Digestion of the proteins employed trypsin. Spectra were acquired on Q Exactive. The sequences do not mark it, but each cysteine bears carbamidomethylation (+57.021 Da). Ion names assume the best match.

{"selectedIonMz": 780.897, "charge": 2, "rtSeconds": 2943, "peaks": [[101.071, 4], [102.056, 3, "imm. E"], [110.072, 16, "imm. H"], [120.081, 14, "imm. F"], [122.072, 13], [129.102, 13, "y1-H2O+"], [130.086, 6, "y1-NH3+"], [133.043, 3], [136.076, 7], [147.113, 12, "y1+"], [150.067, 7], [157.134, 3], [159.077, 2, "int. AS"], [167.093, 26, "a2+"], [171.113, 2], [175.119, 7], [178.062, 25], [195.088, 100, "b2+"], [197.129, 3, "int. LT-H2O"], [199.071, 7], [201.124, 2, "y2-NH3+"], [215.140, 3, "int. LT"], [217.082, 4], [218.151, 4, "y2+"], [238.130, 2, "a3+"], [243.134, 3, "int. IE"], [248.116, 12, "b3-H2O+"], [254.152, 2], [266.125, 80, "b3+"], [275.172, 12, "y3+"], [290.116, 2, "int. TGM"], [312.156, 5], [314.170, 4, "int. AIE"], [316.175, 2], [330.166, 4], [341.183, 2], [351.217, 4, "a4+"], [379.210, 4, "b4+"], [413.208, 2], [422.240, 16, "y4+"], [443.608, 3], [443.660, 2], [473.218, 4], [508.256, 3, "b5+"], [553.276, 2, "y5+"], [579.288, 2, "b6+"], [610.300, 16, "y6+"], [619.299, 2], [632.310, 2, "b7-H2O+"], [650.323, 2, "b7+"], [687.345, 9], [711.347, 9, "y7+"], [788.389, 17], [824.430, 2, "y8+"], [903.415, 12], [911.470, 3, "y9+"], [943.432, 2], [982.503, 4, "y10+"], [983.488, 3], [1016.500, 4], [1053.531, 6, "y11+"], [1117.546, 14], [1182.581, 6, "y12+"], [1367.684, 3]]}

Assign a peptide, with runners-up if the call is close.
GHAIEAASLTGMFGAK - confident

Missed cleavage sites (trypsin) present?
The peptide contains none.